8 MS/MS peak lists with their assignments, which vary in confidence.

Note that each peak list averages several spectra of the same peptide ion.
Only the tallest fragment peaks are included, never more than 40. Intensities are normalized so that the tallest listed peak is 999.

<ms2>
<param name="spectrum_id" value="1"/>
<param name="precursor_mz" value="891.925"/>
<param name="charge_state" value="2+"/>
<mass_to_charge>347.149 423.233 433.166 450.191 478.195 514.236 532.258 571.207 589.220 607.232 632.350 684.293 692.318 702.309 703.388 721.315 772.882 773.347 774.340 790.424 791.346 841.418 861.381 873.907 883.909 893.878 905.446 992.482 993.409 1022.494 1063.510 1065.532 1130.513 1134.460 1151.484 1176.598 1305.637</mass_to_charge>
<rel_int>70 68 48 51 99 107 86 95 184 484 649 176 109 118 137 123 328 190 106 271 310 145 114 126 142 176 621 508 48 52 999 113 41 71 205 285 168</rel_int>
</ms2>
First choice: ASSTMEIASDSAPISTSK
Confidence in the match: 99%
Assigned peaks: y6 (632.35), y7 (703.39), y8 (790.42), y9 (905.45), y10 (992.48), y11 (1063.51), y11²⁺ (532.26), y12 (1176.60), y13 (1305.64), b4 (347.15), b5 (478.20), b6 (607.23), b8 (791.35), b10 (993.41), b12 (1151.48), b6-H2O (589.22), b7-H2O (702.31), b8-H2O (773.35), a5 (450.19), b8-H2O M+1 (774.34)

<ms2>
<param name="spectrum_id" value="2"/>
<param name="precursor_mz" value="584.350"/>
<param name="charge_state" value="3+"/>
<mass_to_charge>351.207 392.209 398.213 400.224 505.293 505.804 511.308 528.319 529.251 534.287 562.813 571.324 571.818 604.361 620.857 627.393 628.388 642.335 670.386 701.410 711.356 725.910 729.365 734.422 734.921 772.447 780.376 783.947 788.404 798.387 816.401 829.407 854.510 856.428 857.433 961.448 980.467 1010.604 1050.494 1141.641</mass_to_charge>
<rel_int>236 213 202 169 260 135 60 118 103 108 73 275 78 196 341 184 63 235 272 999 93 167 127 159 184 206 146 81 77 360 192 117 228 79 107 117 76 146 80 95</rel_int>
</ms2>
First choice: ALVQVVMGVNLVKPQR
Confidence in the match: 99%
Assigned peaks: y3 (400.22), y4 (528.32), y5 (627.39), y7 (854.51), y9 (1010.60), y9²⁺ (505.80), y10 (1141.64), y10²⁺ (571.32), y11²⁺ (620.86), y12²⁺ (670.39), y13²⁺ (734.42), y14²⁺ (783.95), b5 (511.31), y10-NH3²⁺ (562.81), y13-NH3²⁺ (725.91), y10²⁺ M+1 (571.82), y5 M+1 (628.39), y13²⁺ M+1 (734.92)

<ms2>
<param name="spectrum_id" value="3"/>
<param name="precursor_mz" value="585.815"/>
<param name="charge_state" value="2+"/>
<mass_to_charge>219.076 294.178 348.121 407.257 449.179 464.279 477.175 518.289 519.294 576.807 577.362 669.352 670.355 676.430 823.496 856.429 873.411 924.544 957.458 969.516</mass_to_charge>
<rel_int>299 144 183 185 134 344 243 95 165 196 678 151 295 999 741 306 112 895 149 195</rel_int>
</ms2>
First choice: DMTFVIGLFK
Confidence in the match: 99%
Assigned peaks: y2 (294.18), y3 (407.26), y4 (464.28), y5 (577.36), y6 (676.43), y7 (823.50), y8 (924.54), b3 (348.12), y9-H2O²⁺ (519.29), b4-H2O (477.18), a2 (219.08), precursor-H2O²⁺ (576.81)

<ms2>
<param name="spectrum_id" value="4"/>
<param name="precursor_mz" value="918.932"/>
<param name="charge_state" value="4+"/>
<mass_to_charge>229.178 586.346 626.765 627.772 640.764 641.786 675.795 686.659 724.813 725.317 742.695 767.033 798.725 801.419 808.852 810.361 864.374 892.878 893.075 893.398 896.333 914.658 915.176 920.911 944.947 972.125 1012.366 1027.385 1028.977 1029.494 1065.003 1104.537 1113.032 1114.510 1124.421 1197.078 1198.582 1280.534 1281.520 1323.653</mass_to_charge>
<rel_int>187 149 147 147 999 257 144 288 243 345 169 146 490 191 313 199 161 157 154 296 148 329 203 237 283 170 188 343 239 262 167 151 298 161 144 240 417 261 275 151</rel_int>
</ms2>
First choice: AHDEGDHHQPGVPAPAPAPPVAVDTHAHHQEGEHK
Confidence in the match: 60%
Next best: another sequence or form (40%)
Assigned peaks: y7 (864.37), y17²⁺ (944.95), y19²⁺ (1028.98), y21²⁺ (1113.03), y23²⁺ (1197.08), y26²⁺ (1323.65), b9 (1027.39), b10 (1124.42), b12 (1280.53), b12²⁺ (640.76), b14²⁺ (724.81), b16²⁺ (808.85), b18²⁺ (892.88), y21-NH3²⁺ (1104.54), precursor-NH3⁴⁺ (914.66), b14²⁺ M+1 (725.32), y19²⁺ M+1 (1029.49), b12 M+1 (1281.52)

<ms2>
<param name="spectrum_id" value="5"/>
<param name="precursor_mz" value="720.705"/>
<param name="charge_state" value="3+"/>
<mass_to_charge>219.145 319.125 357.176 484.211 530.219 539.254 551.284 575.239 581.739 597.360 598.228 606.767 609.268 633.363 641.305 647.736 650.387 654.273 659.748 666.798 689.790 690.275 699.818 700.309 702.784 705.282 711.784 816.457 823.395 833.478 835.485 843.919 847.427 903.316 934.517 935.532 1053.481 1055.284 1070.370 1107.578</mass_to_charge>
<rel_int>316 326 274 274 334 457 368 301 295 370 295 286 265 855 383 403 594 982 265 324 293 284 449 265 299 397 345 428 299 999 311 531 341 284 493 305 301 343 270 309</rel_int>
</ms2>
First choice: AQAVSAFESATYTLSMLTLR
Confidence in the match: 60%
Next best: another sequence or form (40%)
Assigned peaks: y5 (633.36), y7 (833.48), y8 (934.52), y7-NH3 (816.46), y15-NH3²⁺ (843.92), y8 M+1 (935.53)

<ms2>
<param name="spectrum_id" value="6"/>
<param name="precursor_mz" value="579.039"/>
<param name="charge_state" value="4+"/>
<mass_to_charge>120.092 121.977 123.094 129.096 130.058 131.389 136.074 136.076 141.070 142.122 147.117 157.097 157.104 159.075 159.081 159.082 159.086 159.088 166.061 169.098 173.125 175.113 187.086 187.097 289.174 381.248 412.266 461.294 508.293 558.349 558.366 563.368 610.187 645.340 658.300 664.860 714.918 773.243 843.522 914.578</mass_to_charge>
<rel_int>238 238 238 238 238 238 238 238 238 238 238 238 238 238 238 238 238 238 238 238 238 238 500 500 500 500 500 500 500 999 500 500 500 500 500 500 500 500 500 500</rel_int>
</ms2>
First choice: AM(ox)M(ox)DEYLVGEIDAATIPSKVK
Confidence in the match: 90%
Assigned peaks: y1 (147.12), y4 (461.29), y5 (558.37), y8 (843.52), y9 (914.58), y13²⁺ (664.86), b5 (610.19), b6 (773.24), immonium Y (136.08)

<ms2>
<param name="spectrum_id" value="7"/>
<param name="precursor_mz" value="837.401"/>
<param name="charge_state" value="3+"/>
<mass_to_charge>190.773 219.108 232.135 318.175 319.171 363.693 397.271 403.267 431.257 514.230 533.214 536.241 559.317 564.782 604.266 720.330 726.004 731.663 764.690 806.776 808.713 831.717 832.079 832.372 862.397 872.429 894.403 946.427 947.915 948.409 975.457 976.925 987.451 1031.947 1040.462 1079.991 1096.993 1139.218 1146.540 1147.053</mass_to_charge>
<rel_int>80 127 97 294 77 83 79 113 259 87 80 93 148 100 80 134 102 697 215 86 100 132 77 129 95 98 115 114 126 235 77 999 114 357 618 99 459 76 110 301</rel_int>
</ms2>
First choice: AFVLQGGDC(cam)AESFKEFHANNIR
Confidence in the match: 90%
Assigned peaks: y9²⁺ (564.78), y16²⁺ (947.92), y18²⁺ (1040.46), y19²⁺ (1096.99), y19³⁺ (731.66), y20²⁺ (1146.54), y20³⁺ (764.69), b2 (219.11), b3 (318.18), b4 (431.26), b5 (559.32), b9 (948.41), y18-NH3²⁺ (1031.95), a4 (403.27), precursor-NH3³⁺ (831.72)

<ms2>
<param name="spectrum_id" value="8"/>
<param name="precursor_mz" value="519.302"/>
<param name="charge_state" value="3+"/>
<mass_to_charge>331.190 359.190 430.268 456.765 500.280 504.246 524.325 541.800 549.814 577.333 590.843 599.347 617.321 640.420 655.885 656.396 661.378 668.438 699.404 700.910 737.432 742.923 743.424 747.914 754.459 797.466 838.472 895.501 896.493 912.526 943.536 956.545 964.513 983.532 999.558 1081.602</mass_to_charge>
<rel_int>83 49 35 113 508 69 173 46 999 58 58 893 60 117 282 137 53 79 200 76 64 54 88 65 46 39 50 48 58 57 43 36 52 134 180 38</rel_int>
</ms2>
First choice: ASSIVVSGTNVIRPR
Confidence in the match: 99%
Assigned peaks: y5 (640.42), y6 (754.46), y8 (912.53), y8²⁺ (456.77), y9 (999.56), y9²⁺ (500.28), y10²⁺ (549.81), y11²⁺ (599.35), y12²⁺ (655.89), y13²⁺ (699.40), y14²⁺ (742.92), b4 (359.19), y4-NH3 (524.33), y6-NH3 (737.43), y7-NH3 (838.47), y8-NH3 (895.50), y10-NH3 (1081.60), y11-NH3²⁺ (590.84), a4 (331.19), y12²⁺ M+1 (656.40), y14²⁺ M+1 (743.42)

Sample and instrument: The sample is from Zea mays. Which fragmentation method? CID.